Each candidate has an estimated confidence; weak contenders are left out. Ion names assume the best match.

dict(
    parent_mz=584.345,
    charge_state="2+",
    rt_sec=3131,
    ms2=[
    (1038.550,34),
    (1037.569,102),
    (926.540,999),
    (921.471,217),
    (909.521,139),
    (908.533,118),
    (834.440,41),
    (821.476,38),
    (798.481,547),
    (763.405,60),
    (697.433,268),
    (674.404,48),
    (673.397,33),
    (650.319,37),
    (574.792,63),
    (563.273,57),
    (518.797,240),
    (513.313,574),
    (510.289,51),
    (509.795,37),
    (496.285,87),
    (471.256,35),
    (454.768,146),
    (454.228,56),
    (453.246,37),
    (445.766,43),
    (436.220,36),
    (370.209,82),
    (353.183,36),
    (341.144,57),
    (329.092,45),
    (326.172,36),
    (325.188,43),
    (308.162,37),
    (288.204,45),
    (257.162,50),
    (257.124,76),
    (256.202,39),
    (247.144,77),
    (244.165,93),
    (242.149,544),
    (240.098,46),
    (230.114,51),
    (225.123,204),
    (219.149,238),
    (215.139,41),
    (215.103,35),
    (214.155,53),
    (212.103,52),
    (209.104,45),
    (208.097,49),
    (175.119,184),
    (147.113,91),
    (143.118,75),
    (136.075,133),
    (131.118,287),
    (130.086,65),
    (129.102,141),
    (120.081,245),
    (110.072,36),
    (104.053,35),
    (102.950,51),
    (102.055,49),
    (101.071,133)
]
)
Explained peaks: 175.119 (y1), 288.204 (y2), 513.313 (y4), 697.433 (y6), 798.481 (y7), 926.540 (y8), 242.149 (b2), 370.209 (b3), 471.256 (b4), 496.285 (y4-NH3), 908.533 (y8-H2O), 909.521 (y8-NH3), 454.768 (y8-H2O 2+), 1037.569 (y9-NH3), 518.797 (y9-H2O 2+), 225.123 (b2-NH3), 353.183 (b3-NH3), 453.246 (b4-H2O), 454.228 (b4-NH3), 214.155 (a2), 212.103 (int QT-H2O), 215.139 (int TL), 230.114 (int QT), 257.124 (int QQ), 101.071 (imm(Q))
Peptide matches:
1. IQQTLAPQLR (65%)
2. IQQTIAPQLR (35%)
Precursor neutral mass: 1166.675 Da

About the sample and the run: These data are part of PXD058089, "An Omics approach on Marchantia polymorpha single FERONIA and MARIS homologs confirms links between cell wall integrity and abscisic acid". The sample was obtained from Marchantia polymorpha. The sample: run type: fraction series; material: thallus with rhizoids; pooled conditions: Tak-1, Tak-2, Mpfer-1, Mpmri-1; extract: strong cation exchange fractionation; fraction: SCX fraction 7. Proteins were digested with trypsin. Recorded with HCD fragmentation (instrument: Q Exactive Plus).